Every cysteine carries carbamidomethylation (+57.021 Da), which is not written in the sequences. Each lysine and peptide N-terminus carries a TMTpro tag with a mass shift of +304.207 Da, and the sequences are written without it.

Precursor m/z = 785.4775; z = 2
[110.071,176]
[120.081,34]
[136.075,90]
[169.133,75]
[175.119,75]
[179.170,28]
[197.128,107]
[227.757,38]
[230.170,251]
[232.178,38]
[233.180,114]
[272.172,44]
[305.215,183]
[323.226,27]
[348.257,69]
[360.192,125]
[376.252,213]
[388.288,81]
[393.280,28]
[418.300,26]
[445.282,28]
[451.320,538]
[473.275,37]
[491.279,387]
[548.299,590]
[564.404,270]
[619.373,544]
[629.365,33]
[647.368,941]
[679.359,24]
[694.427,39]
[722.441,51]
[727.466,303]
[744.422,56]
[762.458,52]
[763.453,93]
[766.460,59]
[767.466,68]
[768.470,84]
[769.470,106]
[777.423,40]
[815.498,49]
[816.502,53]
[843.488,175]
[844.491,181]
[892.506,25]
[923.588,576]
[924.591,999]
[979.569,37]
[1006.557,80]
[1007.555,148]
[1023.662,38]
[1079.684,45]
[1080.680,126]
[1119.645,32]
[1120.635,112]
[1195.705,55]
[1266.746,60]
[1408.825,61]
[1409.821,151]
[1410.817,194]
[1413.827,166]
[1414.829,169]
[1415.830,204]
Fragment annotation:
m/z 451.320: y1
m/z 564.404: y2
m/z 727.466: y3
m/z 923.588: y5
m/z 1079.684: y7
m/z 376.252: b1
m/z 491.279: b2
m/z 548.299: b3
m/z 647.368: b4
m/z 744.422: b5
m/z 843.488: b6
m/z 1006.557: b7
m/z 1119.645: b8
m/z 629.365: b4-H2O
m/z 348.257: a1
m/z 619.373: a4
m/z 815.498: a6
m/z 169.133: internal VP-CO
m/z 197.128: internal VP
m/z 360.192: internal PVY
m/z 473.275: internal PVYL
m/z 136.075: immonium Y
m/z 305.215: tag ion
m/z 844.491: b6 iso1
What it could be:
- ADGVPVYLK | secure
Modified residues: only the fixed ones
Monoisotopic mass: 1568.9423 Da
Precursor error: -1.2 ppm
Species: Homo sapiens
Order not fixed by the main ion series: none

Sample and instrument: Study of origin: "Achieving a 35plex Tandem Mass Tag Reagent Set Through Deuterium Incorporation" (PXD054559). Sample source (organism): Homo sapiens. Sample details: material: cells. Proteins were cut into peptides with trypsin. Fragmentation = HCD.